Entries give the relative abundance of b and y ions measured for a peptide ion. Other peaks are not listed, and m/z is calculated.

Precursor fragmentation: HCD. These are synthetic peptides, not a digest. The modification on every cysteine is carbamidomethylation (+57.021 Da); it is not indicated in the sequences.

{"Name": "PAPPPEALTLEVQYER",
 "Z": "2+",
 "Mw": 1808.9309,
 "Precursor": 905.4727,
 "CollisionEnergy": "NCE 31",
 "ions": [[169.0972, 700, "b2"], [175.1190, 100, "y1"], [266.1499, 200, "b3"], [363.2027, 100, "b4"], [595.2834, 100, "y4"], [694.3519, 200, "y5"], [724.3750, 700, "y12^2"], [772.9014, 4699, "y13^2"], [821.4278, 9999, "y14^2"], [823.3945, 300, "y6"], [856.9464, 200, "y15^2"], [936.4785, 200, "y7"], [1037.5262, 500, "y8"], [1150.6102, 200, "y9"], [1221.6473, 300, "y10"], [1350.6899, 100, "y11"], [1447.7427, 1000, "y12"], [1544.7955, 600, "y13"]]}

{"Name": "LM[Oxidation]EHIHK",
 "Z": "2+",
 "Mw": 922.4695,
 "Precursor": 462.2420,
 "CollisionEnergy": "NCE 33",
 "ions": [[147.1128, 7299, "y1"], [261.1267, 2500, "b2"], [267.6610, 400, "y4^2"], [284.1717, 9999, "y2"], [332.1823, 300, "y5^2"], [390.1693, 900, "b3"], [397.2558, 2700, "y3"], [405.7000, 5097, "y6^2"], [527.2283, 5497, "b4"], [534.3147, 3899, "y4"], [640.3123, 2600, "b5"], [663.3573, 7001, "y5"], [777.3712, 1200, "b6"], [810.3927, 4499, "y6"]]}

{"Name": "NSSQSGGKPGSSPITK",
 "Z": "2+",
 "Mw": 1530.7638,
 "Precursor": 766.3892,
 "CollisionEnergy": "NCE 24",
 "ions": [[147.1128, 1000, "y1"], [202.0822, 1000, "b2"], [248.1605, 2099, "y2"], [289.1143, 300, "b3"], [417.1729, 500, "b4"], [458.2973, 1800, "y4"], [504.2049, 1000, "b5"], [558.3064, 300, "y12^2"], [618.2478, 500, "b7"], [622.3357, 1400, "y13^2"], [665.8517, 3200, "y14^2"], [689.3828, 300, "y7"], [693.3364, 1000, "b15^2"], [709.3677, 1400, "y15^2"], [746.3428, 4899, "b8"], [786.4356, 9999, "y8"], [914.5306, 800, "y9"], [971.5520, 300, "y10"], [1028.5735, 1899, "y11"], [1074.4811, 1300, "b12"], [1115.6055, 2500, "y12"], [1243.6641, 300, "y13"], [1284.6179, 1899, "b14"], [1385.6655, 400, "b15"]]}

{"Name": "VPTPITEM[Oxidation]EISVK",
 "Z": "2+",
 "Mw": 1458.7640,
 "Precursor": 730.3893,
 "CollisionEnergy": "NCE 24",
 "ions": [[147.1128, 1000, "y1"], [197.1284, 2099, "b2"], [298.1761, 5000, "b3"], [333.2133, 800, "y3"], [446.2973, 800, "y4"], [508.3130, 700, "b5"], [581.8048, 9999, "y10^2"], [632.3287, 4699, "y11^2"], [680.8550, 8998, "y12^2"], [851.4179, 700, "y7"], [952.4656, 1500, "y8"], [1014.4812, 700, "b9"], [1065.5497, 600, "y9"], [1127.5653, 500, "b10"], [1162.6024, 9198, "y10"], [1214.5973, 400, "b11"], [1263.6500, 3300, "y11"]]}

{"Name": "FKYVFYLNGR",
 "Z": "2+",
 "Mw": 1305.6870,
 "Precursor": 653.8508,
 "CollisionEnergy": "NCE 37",
 "ions": [[175.1190, 1899, "y1"], [232.1404, 500, "y2"], [276.1707, 2800, "b2"], [346.1833, 700, "y3"], [439.2340, 2199, "b3"], [459.2674, 1200, "y4"], [538.3024, 400, "b4"], [580.3166, 200, "y9^2"], [622.3307, 2600, "y5"], [769.3992, 7099, "y6"], [868.4676, 5600, "y7"], [1031.5309, 9999, "y8"]]}

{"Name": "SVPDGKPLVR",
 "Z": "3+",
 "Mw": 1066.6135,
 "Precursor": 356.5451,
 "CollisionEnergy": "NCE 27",
 "ions": [[175.1190, 1999, "y1"], [187.1077, 1999, "b2"], [242.6657, 1000, "y4^2"], [274.1874, 800, "y2"], [284.1605, 500, "b3"], [335.2239, 800, "y6^2"], [387.2714, 700, "y3"], [392.7374, 3200, "y7^2"], [441.2638, 7499, "y8^2"], [484.3242, 9999, "y4"], [584.3038, 400, "b6"], [612.4191, 400, "y5"], [669.4406, 3501, "y6"], [784.4676, 3300, "y7"], [794.4407, 200, "b8"]]}

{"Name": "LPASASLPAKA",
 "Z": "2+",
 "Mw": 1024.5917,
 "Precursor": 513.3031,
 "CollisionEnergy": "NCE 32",
 "ions": [[211.1441, 1400, "b2"], [218.1499, 900, "y2"], [282.1812, 700, "b3"], [289.1870, 300, "y3"], [369.2133, 300, "b4"], [386.2398, 2500, "y4"], [440.2504, 300, "b5"], [456.7611, 9999, "y10^2"], [527.2824, 800, "b6"], [586.3559, 700, "y6"], [640.3665, 600, "b7"], [657.3930, 800, "y7"], [744.4250, 2400, "y8"], [808.4564, 400, "b9"], [815.4622, 3300, "y9"], [912.5149, 1500, "y10"]]}